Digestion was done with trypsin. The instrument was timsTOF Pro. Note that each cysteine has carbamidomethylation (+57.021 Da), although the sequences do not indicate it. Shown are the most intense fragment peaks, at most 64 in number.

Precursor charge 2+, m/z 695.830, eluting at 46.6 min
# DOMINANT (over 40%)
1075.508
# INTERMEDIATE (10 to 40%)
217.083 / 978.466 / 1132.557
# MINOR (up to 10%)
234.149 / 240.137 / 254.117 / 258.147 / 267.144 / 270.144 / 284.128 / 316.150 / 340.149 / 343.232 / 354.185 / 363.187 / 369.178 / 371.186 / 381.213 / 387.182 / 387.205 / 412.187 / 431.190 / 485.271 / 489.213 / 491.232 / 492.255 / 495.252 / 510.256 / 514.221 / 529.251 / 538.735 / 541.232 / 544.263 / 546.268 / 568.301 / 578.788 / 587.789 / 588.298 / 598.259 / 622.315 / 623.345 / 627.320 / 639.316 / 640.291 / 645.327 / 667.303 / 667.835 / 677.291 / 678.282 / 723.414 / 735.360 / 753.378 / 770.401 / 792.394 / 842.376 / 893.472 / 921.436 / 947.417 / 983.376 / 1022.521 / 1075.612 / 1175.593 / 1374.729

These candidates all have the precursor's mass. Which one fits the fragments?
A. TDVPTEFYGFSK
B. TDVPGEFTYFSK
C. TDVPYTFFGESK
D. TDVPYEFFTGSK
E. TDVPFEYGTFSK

Option: B; peptide: TDVPGEFTYFSK. Matched b and y ions stand at 7 for A, 10 for B, 7 for C, 6 for D and 7 for E.

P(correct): 99%
Annotation:
| m/z | ion |
|---|---|
| 217.083 | b2 |
| 234.149 | y2 |
| 316.150 | b3 |
| 369.178 | int(DVPG) |
| 381.213 | y3 |
| 412.187 | int(FTY) |
| 431.190 | int(PGEF) |
| 529.251 | y9-H2O++ |
| 541.232 | int(EFTY) |
| 578.788 | y10-H2O++ |
| 587.789 | y10++ |
| 627.320 | y5-H2O |
| 645.327 | y5 |
| 792.394 | y6 |
| 921.436 | y7 |
| 978.466 | y8 |
| 1075.508 | y9 |